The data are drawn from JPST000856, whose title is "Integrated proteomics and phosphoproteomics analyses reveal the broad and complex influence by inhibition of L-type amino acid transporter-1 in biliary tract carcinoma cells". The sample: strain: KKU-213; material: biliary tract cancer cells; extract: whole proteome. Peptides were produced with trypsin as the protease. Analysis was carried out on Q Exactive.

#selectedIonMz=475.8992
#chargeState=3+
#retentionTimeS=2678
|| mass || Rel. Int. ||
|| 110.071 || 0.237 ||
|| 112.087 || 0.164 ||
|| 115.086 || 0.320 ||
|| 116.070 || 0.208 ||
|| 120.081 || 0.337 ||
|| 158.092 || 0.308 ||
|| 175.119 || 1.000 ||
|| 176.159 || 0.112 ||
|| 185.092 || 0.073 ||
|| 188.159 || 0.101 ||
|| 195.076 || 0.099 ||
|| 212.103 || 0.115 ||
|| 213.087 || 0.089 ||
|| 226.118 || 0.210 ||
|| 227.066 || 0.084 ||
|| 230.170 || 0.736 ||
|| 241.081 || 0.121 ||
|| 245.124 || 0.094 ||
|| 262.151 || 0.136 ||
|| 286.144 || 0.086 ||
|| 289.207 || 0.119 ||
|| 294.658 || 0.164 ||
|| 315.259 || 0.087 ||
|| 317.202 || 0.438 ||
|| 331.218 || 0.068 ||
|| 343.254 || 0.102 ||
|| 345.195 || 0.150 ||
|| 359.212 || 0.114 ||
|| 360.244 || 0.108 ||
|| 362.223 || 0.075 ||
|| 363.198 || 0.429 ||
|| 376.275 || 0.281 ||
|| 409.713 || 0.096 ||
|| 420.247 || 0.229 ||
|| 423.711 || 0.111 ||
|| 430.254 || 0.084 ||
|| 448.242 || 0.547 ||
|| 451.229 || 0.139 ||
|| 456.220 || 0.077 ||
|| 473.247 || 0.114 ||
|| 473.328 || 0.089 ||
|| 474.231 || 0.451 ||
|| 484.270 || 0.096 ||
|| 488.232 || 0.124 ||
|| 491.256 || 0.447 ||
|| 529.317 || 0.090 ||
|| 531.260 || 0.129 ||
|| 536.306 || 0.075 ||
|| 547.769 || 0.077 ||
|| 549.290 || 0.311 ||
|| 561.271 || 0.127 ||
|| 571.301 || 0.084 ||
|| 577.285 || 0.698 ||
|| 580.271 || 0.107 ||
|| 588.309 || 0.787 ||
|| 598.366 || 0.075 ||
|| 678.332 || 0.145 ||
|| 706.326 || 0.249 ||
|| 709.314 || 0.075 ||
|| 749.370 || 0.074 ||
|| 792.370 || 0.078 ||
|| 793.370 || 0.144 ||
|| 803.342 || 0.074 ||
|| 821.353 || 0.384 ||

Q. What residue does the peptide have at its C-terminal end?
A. R, that is, arginine.

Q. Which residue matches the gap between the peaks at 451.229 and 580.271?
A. Difference 129.042, in line with glutamate (E) (residue mass 129.043).

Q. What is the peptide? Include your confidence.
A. (+229.16)-DRSEEEFER 0.99

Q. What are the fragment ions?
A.
175.119	y1
230.170	whole tag
317.202	a1
120.081	imm. F
158.092	y1-NH3
226.118	y3++
112.087	imm. R-NH3
345.195	b1
451.229	y3
488.232	b6++
423.711	b5++
580.271	y4
484.270	b2-NH3
571.301	b3-NH3
709.314	y5

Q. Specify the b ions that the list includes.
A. b1, b5 and b6.

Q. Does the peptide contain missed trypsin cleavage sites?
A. 1 missed, following R2.

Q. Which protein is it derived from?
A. Nuclear factor related to kappa-B-binding protein (NFRKB, Q6P4R8), residues 653 to 661.